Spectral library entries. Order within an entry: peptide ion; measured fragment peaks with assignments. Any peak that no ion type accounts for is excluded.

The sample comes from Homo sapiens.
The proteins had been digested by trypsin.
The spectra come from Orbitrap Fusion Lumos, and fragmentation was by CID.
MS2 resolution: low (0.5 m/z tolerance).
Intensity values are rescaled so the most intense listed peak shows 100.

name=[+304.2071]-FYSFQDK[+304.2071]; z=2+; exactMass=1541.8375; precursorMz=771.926
Product m/z | Relative intensity | annotation
424.2 | 9 | a1
451.2 | 66 | y1
566.3 | 18 | y2
587.2 | 5 | a2
615.2 | 24 | b2
677.2 | 3 | y3-NH3
694.4 | 17 | y3
702.3 | 17 | b3
763.0 | 42 | precursor-H2O++
831.3 | 5 | b4-H2O
841.4 | 19 | y4
849.4 | 13 | b4
928.5 | 34 | y5
977.4 | 20 | b5
1091.4 | 41 | y6
1092.5 | 100 | b6
Estimated confidence: secure, 99%

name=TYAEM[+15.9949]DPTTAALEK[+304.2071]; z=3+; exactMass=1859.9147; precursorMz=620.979
Product m/z | Relative intensity | annotation
347.1 | 11 | y3++
451.1 | 93 | y1
452.0 | 10 | y1 M+1
540.2 | 27 | b10-H2O++
549.1 | 19 | b10++
562.3 | 10 | y2-H2O
575.7 | 8 | b11-H2O++
580.2 | 100 | y2
581.1 | 10 | y2 M+1
584.8 | 88 | b11++
612.0 | 8 | b5
641.3 | 78 | b12++
693.3 | 14 | y3
694.3 | 4 | y3 M+1
705.8 | 71 | b13++
727.2 | 5 | b6
1097.2 | 5 | b10
1168.3 | 27 | b11
1169.3 | 8 | b11 M+1
Estimated confidence: probable, 95%